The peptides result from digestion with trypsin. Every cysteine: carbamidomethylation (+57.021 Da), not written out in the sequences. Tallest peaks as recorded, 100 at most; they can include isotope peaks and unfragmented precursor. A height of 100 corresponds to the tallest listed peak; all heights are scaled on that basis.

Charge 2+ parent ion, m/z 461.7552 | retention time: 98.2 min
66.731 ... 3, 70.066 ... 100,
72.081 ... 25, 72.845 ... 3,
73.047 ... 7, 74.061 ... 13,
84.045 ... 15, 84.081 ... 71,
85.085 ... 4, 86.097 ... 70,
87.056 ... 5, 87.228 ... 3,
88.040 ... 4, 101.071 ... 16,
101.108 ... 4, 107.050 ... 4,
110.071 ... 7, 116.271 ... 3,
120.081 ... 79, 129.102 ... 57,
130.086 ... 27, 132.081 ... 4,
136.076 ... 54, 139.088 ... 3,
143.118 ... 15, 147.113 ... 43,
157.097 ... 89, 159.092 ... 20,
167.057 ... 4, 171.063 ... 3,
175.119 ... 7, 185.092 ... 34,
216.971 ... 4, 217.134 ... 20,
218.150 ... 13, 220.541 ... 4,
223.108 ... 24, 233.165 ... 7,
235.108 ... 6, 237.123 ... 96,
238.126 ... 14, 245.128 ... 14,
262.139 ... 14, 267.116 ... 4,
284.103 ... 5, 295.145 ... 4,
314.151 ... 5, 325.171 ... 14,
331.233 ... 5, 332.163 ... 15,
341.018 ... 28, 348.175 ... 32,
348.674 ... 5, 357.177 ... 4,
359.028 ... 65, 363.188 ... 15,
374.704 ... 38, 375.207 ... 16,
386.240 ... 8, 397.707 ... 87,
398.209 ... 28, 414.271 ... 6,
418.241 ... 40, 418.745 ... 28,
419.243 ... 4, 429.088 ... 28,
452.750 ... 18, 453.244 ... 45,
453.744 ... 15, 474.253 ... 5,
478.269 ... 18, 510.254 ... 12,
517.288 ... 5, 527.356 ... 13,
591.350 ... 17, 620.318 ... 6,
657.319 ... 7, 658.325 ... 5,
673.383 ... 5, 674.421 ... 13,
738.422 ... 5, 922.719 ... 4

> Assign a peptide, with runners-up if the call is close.
SPFIM[+15.9949]LAK, 0.99

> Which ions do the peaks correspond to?
y1 = 147.113 | y2 = 218.150 | y3 = 331.233 | y4 = 478.269 | y5 = 591.350 | y6 = 738.422 | y7^2 = 418.241 | b2 = 185.092 | b3 = 332.163 | y1-H2O = 129.102 | y1-NH3 = 130.086 | y4-CH4SO = 414.271 | y5-CH4SO = 527.356 | y6-CH4SO = 674.421 | y7-CH4SO^2 = 386.240 | b3-H2O = 314.151 | a2 = 157.097 | precursor-H2O^2 = 452.750 | precursor-NH3^2 = 453.244 | P immonium = 70.066 | K-NH3 immonium = 84.081 | L/I immonium = 86.097 | K immonium = 101.108 | F immonium = 120.081 | K-NH3 immonium+i = 85.085 | y7^2+i = 418.745 | y7^2+2i = 419.243 | precursor-NH3^2+i = 453.744